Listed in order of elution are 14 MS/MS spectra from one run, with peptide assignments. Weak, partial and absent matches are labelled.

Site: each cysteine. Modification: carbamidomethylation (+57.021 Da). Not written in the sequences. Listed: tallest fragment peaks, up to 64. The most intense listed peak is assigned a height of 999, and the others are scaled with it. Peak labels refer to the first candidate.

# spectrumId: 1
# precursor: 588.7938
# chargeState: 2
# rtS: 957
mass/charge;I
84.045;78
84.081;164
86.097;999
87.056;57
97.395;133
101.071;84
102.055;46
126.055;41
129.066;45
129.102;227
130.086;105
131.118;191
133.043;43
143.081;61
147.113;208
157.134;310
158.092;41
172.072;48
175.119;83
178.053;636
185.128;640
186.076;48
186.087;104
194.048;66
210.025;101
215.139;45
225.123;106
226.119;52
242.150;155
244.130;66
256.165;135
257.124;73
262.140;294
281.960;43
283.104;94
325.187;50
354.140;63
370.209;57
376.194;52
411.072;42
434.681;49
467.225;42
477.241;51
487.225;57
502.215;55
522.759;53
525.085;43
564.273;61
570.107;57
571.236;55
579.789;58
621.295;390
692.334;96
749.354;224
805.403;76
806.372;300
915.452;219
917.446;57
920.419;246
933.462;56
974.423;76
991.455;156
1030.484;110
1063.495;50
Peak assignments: 86.10 is L/I immonium, 87.06 is N immonium, 101.07 is internal GA-CO, 129.07 is internal GA, 143.08 is internal AA, 157.13 is a2, 158.09 is y1-NH3, 172.07 is internal NG, 175.12 is y1, 185.13 is b2, 186.09 is internal AN, 256.17 is b3, 257.12 is internal AAN, 370.21 is b4, 376.19 is y3, 467.23 is b6-NH3, 477.24 is y4, 487.23 is y11-H2O++, 564.27 is y5, 621.30 is y6, 692.33 is y7, 749.35 is y8, 806.37 is y9, 920.42 is y10, 974.42 is y11-NH3, 991.46 is y11
Suggested sequence: IAANGGAGSTNSR via the M+1 peak
Estimated probability: 99%
Not ruled out: none close

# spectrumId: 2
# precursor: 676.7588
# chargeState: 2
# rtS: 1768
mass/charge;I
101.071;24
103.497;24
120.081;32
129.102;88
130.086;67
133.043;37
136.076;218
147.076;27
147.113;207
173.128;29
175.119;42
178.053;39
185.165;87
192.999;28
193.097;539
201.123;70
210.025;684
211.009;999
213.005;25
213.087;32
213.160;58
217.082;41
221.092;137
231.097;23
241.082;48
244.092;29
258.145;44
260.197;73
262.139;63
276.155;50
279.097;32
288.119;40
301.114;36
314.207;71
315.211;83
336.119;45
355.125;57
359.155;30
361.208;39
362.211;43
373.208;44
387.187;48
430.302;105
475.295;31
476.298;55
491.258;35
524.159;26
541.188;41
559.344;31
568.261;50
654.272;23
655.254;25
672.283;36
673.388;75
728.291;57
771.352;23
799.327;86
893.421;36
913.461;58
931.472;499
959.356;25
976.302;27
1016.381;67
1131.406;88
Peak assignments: 129.10 is y1-H2O, 130.09 is y1-NH3, 133.04 is C(cam) immonium, 136.08 is Y immonium, 147.11 is y1, 193.10 is a2, 221.09 is b2, 258.15 is y2-H2O, 276.16 is y2, 336.12 is b3, 387.19 is y3-H2O, 568.26 is y4, 728.29 is y5, 799.33 is y6, 959.36 is y7, 1016.38 is y8, 1131.41 is y9
Suggested sequence: GYDGCACYEEK via the M+1 peak
Estimated probability: 90%
Not ruled out: none close

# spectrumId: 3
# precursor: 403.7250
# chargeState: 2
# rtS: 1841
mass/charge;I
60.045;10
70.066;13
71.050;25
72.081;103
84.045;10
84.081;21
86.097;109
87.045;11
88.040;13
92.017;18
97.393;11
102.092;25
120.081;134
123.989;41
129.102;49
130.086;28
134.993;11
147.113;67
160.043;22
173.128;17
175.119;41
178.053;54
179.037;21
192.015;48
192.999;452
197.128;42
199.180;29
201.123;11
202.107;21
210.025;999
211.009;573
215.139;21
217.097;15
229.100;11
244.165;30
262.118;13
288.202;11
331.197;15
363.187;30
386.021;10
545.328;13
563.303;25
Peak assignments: 60.05 is S immonium, 70.07 is P immonium, 84.08 is K-NH3 immonium, 86.10 is L/I immonium, 120.08 is F immonium, 129.10 is y1-H2O, 130.09 is y1-NH3, 147.11 is y1, 244.17 is y2, 262.12 is b2, 331.20 is y3, 545.33 is y5
Suggested sequence: FNTLSPK
Estimated probability: 60%
Not ruled out: none close

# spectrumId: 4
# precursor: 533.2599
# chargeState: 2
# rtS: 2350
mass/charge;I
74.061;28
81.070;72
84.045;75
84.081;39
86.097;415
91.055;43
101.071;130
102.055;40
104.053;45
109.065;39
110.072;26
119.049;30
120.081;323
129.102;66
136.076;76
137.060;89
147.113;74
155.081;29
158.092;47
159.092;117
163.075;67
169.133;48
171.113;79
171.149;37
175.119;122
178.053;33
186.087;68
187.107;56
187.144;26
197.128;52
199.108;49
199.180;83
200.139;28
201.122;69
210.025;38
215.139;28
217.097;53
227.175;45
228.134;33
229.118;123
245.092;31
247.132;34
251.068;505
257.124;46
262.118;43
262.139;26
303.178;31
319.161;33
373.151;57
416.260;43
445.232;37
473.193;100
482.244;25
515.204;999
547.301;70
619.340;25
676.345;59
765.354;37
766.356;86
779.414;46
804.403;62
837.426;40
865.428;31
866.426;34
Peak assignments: 84.05 is E-H2O immonium, 86.10 is L/I immonium, 101.07 is Q immonium, 102.06 is E immonium, 104.05 is M immonium, 120.08 is F immonium, 158.09 is y1-NH3, 175.12 is y1, 245.09 is b2-NH3, 262.12 is b2, 303.18 is y2, 373.15 is b3-NH3, 416.26 is y3, 547.30 is y4, 676.35 is y5, 804.40 is y6
Suggested sequence: FNQEMLQR
Estimated probability: 95%
Not ruled out: none close

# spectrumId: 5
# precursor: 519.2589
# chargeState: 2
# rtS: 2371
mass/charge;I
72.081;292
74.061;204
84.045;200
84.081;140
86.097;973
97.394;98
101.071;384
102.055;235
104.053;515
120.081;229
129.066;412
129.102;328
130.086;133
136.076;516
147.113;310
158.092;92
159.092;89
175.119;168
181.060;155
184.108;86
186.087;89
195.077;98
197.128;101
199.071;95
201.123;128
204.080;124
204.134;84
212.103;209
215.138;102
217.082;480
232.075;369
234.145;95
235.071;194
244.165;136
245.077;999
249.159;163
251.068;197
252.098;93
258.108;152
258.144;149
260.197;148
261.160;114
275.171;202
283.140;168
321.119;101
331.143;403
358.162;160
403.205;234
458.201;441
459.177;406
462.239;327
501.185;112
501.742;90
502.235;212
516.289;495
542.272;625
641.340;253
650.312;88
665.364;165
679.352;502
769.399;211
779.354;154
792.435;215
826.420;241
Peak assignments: 84.05 is E-H2O immonium, 86.10 is L/I immonium, 102.06 is E immonium, 136.08 is Y immonium, 158.09 is y1-NH3, 175.12 is y1, 217.08 is a2, 245.08 is b2, 358.16 is b3, 403.21 is y4, 516.29 is y5, 679.35 is y6, 792.44 is y7
Suggested sequence: DELYINGGR via the M+1 peak
Estimated probability: 99%
Not ruled out: none close

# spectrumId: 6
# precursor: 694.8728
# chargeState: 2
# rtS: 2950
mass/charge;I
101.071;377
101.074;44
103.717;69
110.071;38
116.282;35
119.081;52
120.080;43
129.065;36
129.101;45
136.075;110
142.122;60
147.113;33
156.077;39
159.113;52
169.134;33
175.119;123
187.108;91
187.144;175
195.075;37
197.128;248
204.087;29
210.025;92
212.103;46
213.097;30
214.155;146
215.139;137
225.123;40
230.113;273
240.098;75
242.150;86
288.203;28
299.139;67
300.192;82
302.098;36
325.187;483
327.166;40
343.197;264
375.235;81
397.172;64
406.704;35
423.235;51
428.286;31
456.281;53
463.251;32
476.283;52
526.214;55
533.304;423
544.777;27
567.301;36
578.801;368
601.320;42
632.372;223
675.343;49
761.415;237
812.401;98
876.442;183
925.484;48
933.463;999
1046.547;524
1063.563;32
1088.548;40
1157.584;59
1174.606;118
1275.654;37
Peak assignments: 110.07 is H immonium, 136.08 is Y immonium, 159.11 is a2, 175.12 is y1, 187.11 is b2, 300.19 is b3, 406.70 is y7++, 463.25 is b4, 544.78 is y9++, 601.32 is y10++, 675.34 is y6, 812.40 is y7, 925.48 is y8, 1088.55 is y9
Suggested sequence: SVLYLHNLSGER via the M+1 peak
Estimated probability: 75%
Not ruled out: none close

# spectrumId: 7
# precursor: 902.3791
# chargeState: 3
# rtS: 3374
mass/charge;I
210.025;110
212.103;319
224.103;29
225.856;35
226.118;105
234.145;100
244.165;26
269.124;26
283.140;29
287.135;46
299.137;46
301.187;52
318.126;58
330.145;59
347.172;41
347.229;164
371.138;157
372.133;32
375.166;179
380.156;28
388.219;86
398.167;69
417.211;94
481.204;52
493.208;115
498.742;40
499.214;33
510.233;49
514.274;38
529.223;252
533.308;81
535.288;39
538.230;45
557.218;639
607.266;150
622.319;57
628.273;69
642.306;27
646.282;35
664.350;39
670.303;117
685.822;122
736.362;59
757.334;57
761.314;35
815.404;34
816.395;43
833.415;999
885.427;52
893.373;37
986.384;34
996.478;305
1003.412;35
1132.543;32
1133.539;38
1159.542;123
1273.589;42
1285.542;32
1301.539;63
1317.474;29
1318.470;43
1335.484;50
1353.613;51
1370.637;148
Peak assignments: 212.10 is internal PN, 226.12 is internal PQ, 244.17 is y2, 283.14 is internal GPQ, 299.14 is internal PNS, 301.19 is y3, 372.13 is internal CPN, 375.17 is internal PNY, 380.16 is b4-H2O, 388.22 is y4, 398.17 is b4, 417.21 is y8++, 481.20 is b5-H2O, 498.74 is y9++, 499.21 is b5, 535.29 is y5, 538.23 is internal PNYY, 622.32 is y6, 628.27 is b6-H2O, 646.28 is b6, 685.82 is y12++, 736.36 is y7, 761.31 is b7, 815.40 is y8-H2O, 816.40 is y8-NH3, 833.42 is y8, 986.38 is b9-NH3, 996.48 is y9, 1003.41 is b9, 1159.54 is y10, 1273.59 is y11, 1317.47 is b12-H2O, 1318.47 is b12-NH3, 1335.48 is b12, 1353.61 is y12-NH3, 1370.64 is y12
Suggested sequence: DGPQTFDNQN[Deamidated]GCPNYYPNSFSGPK
Estimated probability: 85%
Not ruled out: none close

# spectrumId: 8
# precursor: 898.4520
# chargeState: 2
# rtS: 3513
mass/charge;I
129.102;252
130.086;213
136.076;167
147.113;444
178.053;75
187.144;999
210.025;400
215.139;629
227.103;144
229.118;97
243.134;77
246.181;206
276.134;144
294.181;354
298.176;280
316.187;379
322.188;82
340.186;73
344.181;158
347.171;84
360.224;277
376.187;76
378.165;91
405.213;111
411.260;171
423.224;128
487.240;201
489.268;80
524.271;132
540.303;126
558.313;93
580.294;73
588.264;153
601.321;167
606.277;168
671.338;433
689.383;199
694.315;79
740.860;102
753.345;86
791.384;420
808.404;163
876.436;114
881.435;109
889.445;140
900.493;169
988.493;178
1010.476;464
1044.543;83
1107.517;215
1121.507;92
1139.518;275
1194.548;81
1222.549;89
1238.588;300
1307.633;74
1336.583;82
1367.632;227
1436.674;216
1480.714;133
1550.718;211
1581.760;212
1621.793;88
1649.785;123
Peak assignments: 129.10 is y1-H2O, 130.09 is y1-NH3, 147.11 is y1, 187.14 is a2, 215.14 is b2, 229.12 is internal EV, 243.13 is internal LE, 246.18 is y2, 298.18 is b3-H2O, 316.19 is b3, 344.18 is internal TLE, 360.22 is y3, 411.26 is b4-H2O, 489.27 is y4, 540.30 is b5-H2O, 558.31 is b5, 689.38 is y6, 740.86 is y13++, 791.38 is y14++, 808.40 is b7, 889.45 is precursor-H2O++, 988.49 is y9, 1107.52 is b10, 1121.51 is y10-H2O, 1139.52 is y10, 1194.55 is b11, 1238.59 is y11, 1307.63 is b12, 1367.63 is y12, 1436.67 is b13, 1480.71 is y13, 1550.72 is b14, 1581.76 is y14, 1621.79 is a15, 1649.79 is b15
Suggested sequence: TITLEVEPSDSIENVK with a sodium ion in place of a proton (+21.982 Da); the site is not settled
Estimated probability: 90%
Not ruled out: none close

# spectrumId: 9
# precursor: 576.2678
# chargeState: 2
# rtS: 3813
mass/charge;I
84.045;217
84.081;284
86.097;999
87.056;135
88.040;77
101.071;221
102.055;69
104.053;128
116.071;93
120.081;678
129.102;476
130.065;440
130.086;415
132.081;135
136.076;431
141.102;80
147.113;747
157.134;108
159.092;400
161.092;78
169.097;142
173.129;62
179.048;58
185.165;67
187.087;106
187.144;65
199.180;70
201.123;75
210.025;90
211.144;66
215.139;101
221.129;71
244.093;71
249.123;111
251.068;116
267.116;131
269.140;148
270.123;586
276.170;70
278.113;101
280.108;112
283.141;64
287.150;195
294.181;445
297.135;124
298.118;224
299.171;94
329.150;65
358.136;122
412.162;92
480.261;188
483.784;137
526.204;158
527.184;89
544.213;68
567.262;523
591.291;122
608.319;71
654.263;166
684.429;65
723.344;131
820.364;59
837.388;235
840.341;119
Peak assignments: 84.05 is Q-NH3 immonium, 84.08 is K-NH3 immonium, 87.06 is N immonium, 88.04 is D immonium, 101.07 is a1, 120.08 is F immonium, 129.10 is y1-H2O, 130.09 is y1-NH3, 147.11 is y1, 159.09 is W immonium, 244.09 is internal DQ, 276.17 is y2-H2O, 287.15 is a2, 294.18 is y2, 297.14 is b2-H2O, 298.12 is b2-NH3, 358.14 is internal NDQ, 412.16 is b3-NH3, 480.26 is y3, 526.20 is b4-H2O, 527.18 is b4-NH3, 544.21 is b4, 567.26 is precursor-H2O++, 591.29 is y4-NH3, 608.32 is y4, 654.26 is b5-H2O, 723.34 is y5, 820.36 is y6-NH3, 837.39 is y6, 840.34 is b6-H2O
Suggested sequence: QWNDQWFK
Estimated probability: 99%
Not ruled out: none close

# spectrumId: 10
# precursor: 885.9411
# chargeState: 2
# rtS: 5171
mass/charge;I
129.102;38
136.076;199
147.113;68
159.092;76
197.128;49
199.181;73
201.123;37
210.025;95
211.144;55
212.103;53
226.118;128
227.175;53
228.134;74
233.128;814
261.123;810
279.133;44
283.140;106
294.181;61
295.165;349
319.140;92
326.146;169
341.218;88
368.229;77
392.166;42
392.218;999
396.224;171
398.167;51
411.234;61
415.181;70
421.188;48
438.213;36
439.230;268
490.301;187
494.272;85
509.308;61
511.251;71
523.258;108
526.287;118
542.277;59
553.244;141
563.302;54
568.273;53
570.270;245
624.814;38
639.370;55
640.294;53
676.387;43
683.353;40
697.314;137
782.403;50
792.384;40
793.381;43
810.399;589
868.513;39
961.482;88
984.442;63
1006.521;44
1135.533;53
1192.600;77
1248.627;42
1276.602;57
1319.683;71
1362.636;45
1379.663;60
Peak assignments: 136.08 is Y immonium, 283.14 is internal PQG, 295.17 is y2, 326.15 is internal PNN, 392.17 is internal MPY, 392.22 is y3, 396.22 is internal PQGI, 398.17 is internal DPQG, 415.18 is b4, 439.23 is internal IPNN, 523.26 is y4, 570.27 is internal PNNLM, 640.29 is b6, 697.31 is b7, 782.40 is a8, 792.38 is b8-H2O, 810.40 is b8, 961.48 is y8, 1135.53 is b11, 1248.63 is b12, 1362.64 is b13-NH3, 1379.66 is b13
Suggested sequence: IGEDPQGIPNNLMPYL
Estimated probability: 99%
Not ruled out: none close

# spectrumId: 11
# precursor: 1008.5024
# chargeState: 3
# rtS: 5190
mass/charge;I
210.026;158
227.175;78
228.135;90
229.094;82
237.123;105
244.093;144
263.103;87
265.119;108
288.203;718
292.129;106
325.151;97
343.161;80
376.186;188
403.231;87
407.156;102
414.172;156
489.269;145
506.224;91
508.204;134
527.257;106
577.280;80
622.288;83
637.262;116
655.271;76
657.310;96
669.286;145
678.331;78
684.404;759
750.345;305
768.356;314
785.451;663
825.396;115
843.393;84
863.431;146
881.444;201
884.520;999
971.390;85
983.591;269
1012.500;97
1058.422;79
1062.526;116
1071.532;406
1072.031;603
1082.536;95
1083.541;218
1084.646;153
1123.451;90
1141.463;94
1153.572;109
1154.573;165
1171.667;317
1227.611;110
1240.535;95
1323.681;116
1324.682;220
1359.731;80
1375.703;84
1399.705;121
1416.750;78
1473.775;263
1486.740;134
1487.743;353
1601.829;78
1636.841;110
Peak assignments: 227.18 is internal LI, 237.12 is a2, 244.09 is internal QD, 263.10 is internal DF, 265.12 is b2, 288.20 is y2, 292.13 is internal YQ, 343.16 is internal PSGT, 376.19 is internal DFL, 403.23 is y3, 407.16 is internal YQD, 489.27 is internal DFLI, 506.22 is internal PSGTY, 508.20 is b4, 637.26 is b5-H2O, 655.27 is b5, 669.29 is internal PSGTYY, 684.40 is y6, 750.35 is b6-H2O, 768.36 is b6, 785.45 is y7, 863.43 is b7-H2O, 881.44 is b7, 884.52 is y8, 983.59 is y9, 1062.53 is y21-H2O++, 1071.53 is y21++, 1072.03 is y21++ isotope, 1084.65 is y10, 1171.67 is y11, 1359.73 is y13, 1416.75 is y14, 1473.78 is y15, 1636.84 is y16
Suggested sequence: TYQDFLIPSGTYYGGGMSTVVTPIADIR via the M+1 peak
Estimated probability: 99%
Not ruled out: none close

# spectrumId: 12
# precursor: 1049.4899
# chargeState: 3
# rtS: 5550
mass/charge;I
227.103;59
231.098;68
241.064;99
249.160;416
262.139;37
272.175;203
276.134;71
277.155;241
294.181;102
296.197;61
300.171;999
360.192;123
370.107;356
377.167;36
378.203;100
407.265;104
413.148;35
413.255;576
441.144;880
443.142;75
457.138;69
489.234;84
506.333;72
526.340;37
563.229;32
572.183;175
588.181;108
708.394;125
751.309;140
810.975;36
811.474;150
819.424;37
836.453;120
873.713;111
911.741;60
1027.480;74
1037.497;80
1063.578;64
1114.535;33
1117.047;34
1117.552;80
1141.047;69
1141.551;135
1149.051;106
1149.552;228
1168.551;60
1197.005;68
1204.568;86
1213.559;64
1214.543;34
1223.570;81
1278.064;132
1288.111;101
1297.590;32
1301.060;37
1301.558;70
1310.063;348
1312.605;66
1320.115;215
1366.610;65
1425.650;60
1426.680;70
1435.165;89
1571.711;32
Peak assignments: 262.14 is y2, 272.18 is a2, 300.17 is b2, 377.17 is y3, 413.26 is b3, 526.34 is b4, 563.23 is y5, 751.31 is y7, 1114.54 is y10, 1197.01 is y21++, 1278.06 is y23-CH4SO++, 1301.06 is y23-H2O++, 1301.56 is y23-NH3++, 1310.06 is y23++, 1366.61 is y24++, 1425.65 is y13-NH3, 1571.71 is y14
Suggested sequence: LWILPETDQMM[Oxidation]AQEEAQHLITSADDDK via the M+2 peak
Estimated probability: 50%
Not ruled out: LWILPETDQM[Oxidation]MAQEEAQHLITSADDDK via the M+2 peak (confidence 40%)
The site of the modification is ambiguous.
Probable co-eluting peptide: LYTEPSSTLHQEFADSEM[Oxidation]NLQSDVLFK, 3+, precursor 1049.16. Ions: 277.16 is b2, 294.18 is y2, 378.20 is b3, 407.27 is y3, 506.33 is y4, 708.39 is y6, 836.45 is y7, 1063.58 is y9, 1426.68 is y12

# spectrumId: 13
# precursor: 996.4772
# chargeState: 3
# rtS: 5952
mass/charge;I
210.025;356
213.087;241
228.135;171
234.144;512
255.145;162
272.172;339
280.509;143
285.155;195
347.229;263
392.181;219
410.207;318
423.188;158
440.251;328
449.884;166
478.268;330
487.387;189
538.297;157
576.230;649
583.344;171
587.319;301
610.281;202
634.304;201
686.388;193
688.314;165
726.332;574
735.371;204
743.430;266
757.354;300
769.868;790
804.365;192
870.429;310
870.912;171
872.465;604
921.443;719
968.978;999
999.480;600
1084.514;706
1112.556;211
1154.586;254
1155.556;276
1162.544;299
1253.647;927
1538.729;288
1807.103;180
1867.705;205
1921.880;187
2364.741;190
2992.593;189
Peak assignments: 234.14 is y2, 347.23 is y3, 440.25 is internal PGLTA, 478.27 is y4, 576.23 is internal PDFTD, 587.32 is internal PGLTAF, 735.37 is y6, 769.87 is y13++, 872.47 is b8, 921.44 is y7, 1084.51 is y8, 1155.56 is y9, 1538.73 is y13
Suggested sequence: VWPGLTAFPDFTDPGTQAYWEQMLSK via the M+2 peak
Estimated probability: 90%
Not ruled out: none close

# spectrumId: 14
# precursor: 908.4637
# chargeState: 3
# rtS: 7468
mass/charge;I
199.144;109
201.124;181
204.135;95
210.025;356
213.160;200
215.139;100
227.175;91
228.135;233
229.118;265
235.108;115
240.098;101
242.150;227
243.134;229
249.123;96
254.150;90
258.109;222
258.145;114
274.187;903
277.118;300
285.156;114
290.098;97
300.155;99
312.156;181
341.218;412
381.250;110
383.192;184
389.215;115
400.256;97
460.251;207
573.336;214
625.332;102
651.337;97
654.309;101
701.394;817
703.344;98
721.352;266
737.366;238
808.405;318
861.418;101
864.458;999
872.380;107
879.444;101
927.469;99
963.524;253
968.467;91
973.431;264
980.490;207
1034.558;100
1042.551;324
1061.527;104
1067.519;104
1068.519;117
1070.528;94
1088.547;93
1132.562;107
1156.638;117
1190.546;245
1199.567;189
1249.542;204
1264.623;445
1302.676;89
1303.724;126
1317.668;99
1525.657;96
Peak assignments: 242.15 is internal GAI, 258.15 is b3, 274.19 is y2, 285.16 is internal AVN, 300.16 is internal IAD, 389.22 is y3, 460.25 is y4, 573.34 is y5, 701.39 is y7, 703.34 is b7-H2O, 721.35 is b7, 737.37 is y14-H2O++, 864.46 is y8, 963.52 is y9, 1034.56 is y10, 1061.53 is b11, 1132.56 is b12, 1264.62 is y12, 1317.67 is y26-NH3++
Suggested sequence: AVSSFQTPGSVAVNIDDAVYGAIADVR via the M+1 peak
Estimated probability: 98%
Not ruled out: none close

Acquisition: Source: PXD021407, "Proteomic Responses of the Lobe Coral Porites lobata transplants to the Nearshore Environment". Derived from Porites lobata. Sample details: material: coral fragment; extract: host S9 post-mitochondrial protein fraction, tryptic digest. Enzyme used for proteolysis: trypsin. Acquisition details: instrument Q Exactive, fragmentation HCD.